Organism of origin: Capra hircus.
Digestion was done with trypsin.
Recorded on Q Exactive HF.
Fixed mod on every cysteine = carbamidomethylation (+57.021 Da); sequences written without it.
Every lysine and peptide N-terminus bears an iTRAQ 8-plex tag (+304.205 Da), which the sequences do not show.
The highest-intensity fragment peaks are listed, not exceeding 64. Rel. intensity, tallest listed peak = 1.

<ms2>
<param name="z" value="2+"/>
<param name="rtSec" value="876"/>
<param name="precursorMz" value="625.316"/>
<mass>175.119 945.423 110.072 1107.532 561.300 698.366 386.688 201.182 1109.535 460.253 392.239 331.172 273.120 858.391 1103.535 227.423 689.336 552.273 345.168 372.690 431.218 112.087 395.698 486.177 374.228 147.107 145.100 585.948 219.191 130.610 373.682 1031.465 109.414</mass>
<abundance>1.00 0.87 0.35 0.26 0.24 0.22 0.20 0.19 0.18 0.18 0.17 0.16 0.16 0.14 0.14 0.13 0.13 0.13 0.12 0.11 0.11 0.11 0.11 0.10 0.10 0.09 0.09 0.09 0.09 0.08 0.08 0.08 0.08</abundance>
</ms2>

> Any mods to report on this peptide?
The answer is no.

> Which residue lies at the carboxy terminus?
That is arginine (R).

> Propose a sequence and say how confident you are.
SCHTAVDR (99%)

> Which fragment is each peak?
y1 +R	175.119
y4 +AVD	460.253
y5 +T	561.300
y6 +H	698.366
y7 +C	858.391
b1 +S	392.239
b2 +C	552.273
b3 +H	689.336
b4^2 +T	395.698
b5^2 +A	431.218
y2-NH3	273.120
b4-H2O^2	386.688
Imm-H	110.072
Imm-R-NH3	112.087

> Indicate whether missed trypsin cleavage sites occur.
Zero.